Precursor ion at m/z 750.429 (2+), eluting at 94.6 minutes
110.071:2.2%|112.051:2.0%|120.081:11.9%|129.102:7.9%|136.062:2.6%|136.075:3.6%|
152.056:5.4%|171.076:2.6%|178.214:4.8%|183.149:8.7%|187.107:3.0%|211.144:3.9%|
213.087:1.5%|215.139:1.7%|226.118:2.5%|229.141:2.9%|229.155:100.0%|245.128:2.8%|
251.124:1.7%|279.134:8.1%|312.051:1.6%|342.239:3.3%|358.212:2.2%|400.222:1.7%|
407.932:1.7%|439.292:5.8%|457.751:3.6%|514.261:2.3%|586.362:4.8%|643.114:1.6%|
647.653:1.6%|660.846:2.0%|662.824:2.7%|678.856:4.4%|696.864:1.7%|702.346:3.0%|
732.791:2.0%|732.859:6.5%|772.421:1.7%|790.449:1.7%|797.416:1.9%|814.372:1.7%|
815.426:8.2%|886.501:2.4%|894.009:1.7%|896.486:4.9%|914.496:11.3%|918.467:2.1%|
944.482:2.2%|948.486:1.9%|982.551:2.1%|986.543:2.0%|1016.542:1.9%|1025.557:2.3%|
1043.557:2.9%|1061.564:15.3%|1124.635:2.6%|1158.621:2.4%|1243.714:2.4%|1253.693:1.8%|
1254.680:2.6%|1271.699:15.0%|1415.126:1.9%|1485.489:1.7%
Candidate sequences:
- AAEKNSTIVFPLPI [0.99]
Modifications: none
Chemical formula: C70H114N16O20
Calculated monoisotopic mass: 1498.8395 Da
Bond coverage: 8 of 13
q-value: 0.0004
Protein match: Stomatin (STOM, P27105)
Organism: Homo sapiens
Residues the ladder does not order: A1-K4, S6-T7, P13-I14
Identified fragments: y2 (229.155), b10 (1061.564), b12 (1271.699), imm. F (120.081), b9 (914.496), b8 (815.426), y4 (439.292), b9-H2O (896.486), y5 (586.362), y2-H2O (211.144), b9²⁺ (457.751), y3 (342.239), b7 (702.346), b10-H2O (1043.557), FP internal (245.128), b12-NH3 (1254.680), a12 (1243.714), b11 (1158.621), a9 (886.501), b5 (514.261), FPL internal (358.212), b8-H2O (797.416), b12-H2O (1253.693), TI internal (215.139), b4 (400.222)

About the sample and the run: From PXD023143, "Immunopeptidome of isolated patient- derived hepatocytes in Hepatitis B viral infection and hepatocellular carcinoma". Taxonomy: Homo sapiens. Sample details: extract: HLA-I bound peptides (immunoprecipitation). Digestion enzyme: none used. For these measurements the instrument was Orbitrap Fusion Lumos and fragmentation was done by HCD.